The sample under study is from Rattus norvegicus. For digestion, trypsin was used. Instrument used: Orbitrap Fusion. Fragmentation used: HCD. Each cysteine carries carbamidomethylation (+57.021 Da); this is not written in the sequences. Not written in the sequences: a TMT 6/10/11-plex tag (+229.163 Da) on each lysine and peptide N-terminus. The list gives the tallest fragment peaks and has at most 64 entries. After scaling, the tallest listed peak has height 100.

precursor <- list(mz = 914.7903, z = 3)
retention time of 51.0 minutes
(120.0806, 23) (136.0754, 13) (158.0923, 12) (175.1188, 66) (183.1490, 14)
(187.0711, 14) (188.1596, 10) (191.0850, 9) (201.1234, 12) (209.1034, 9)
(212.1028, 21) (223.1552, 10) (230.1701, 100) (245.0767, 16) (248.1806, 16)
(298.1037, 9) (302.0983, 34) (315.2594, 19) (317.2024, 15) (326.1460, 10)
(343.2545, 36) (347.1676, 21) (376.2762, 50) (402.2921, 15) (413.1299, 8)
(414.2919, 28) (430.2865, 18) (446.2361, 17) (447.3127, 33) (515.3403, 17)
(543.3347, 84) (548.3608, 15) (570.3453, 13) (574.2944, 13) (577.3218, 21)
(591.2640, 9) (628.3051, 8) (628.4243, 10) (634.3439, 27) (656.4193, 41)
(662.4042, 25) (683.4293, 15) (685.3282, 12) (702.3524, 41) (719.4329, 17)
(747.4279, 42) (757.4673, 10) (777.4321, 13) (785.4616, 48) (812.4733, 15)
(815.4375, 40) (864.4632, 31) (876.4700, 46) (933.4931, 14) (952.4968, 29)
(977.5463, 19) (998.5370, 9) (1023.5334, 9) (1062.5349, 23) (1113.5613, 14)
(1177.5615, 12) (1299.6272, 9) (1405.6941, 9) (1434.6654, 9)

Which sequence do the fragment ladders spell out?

The precursor is at m/z 914.7903, its charge is 3+, and its neutral mass is 2741.349 Da.

Reading from the C-terminal end, the y series starts at water plus a proton (19.018):
y1 376.2762: +357.2584 = K(+229.16)
y2 447.3127: +71.0365 = A
y3 548.3608: +101.0481 = T
y4 662.4042: +114.0434 = N
y5 777.4321: +115.0279 = D
y6 864.4632: +87.0311 = S
y7 977.5463: +113.0831 = L/I
From the last y ion to the whole peptide (MH+): 1764.81 = residues not identified by this step

b series, read from the N-terminus, starting from a proton (1.007):
b1 317.2024: +316.1951 = S with the terminal +229.16
b2 430.2865: +113.0841 = L/I
b3 577.3218: +147.0353 = M(+15.99)
b4 634.3439: +57.0221 = G
b5 747.4279: +113.0840 = L/I
b6 876.4700: +129.0421 = E
b7 933.4931: +57.0231 = G
b8 1062.5349: +129.0418 = E
b9 1177.5615: +115.0266 = D
b? 1434.6654: +257.1039 = a gap that fits A + W, or E + Q (order open)

Given the precursor mass, the b ion at 1434.6654 and the y ion at 977.5463 break bonds that are 331.15 apart: residues not identified by this step

The steps fix SLM(ox)GLEGED<257.1039><331.15>LSDNTAK, where a mass stands for residues that they leave open. Read L as L or I.

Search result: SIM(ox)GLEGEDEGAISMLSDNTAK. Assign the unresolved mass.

EGA accounts for the 257.1039 gap (calc. 257.101).
ISM accounts for the 331.15 gap (calc. 331.157).
The whole peptide comes to 2741.351 Da, against 2741.349 measured.

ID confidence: 99%
What each peak is: y1+ (376.2762), y2+ (447.3127), y3+ (548.3608), y4+ (662.4042), y5+ (777.4321), y6+ (864.4632), y7+ (977.5463), b1+ (317.2024), b2+ (430.2865), b3+ (577.3218), b4+ (634.3439), b5+ (747.4279), b6+ (876.4700), b7+ (933.4931), b8+ (1062.5349), b9+ (1177.5615), b12+ (1434.6654), b4-CH4SO+ (570.3453), b5-CH4SO+ (683.4293), b6-CH4SO+ (812.4733), b8-CH4SO+ (998.5370), b9-CH4SO+ (1113.5613), b11-CH4SO+ (1299.6272), a2+ (402.2921), a5+ (719.4329), internal-GED (302.0983), tag ion (230.1701)